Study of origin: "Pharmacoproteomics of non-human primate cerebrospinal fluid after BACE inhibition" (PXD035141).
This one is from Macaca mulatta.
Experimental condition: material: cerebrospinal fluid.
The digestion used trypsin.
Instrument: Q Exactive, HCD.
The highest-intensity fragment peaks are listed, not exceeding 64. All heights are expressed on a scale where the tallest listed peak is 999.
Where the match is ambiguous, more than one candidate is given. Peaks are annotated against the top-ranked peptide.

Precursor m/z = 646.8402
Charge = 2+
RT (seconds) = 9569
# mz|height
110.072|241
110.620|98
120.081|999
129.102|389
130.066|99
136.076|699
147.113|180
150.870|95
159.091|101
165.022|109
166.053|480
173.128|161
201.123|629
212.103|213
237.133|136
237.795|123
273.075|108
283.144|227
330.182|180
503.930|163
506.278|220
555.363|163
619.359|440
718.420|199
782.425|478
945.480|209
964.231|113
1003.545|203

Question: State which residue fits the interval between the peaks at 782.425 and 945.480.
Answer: For a gap of 163.055, the match is tyrosine (Y), with residue mass 163.063.

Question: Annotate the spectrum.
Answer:
120.081	imm(F)
136.076	imm(Y)
173.128	a2
201.123	b2
330.182	b3-H2O
506.278	y4
555.363	y5-CH4SO
619.359	y5
718.420	y6-CH4SO
782.425	y6
945.480	y7

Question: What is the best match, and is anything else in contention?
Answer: LSFYYLIM(+15.99)AR
Assignment confidence: high
Competing matches: none

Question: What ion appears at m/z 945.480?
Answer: At m/z 945.480 the ion is y7, which denotes the last 7 residues (YYLIMAR), charge 1+.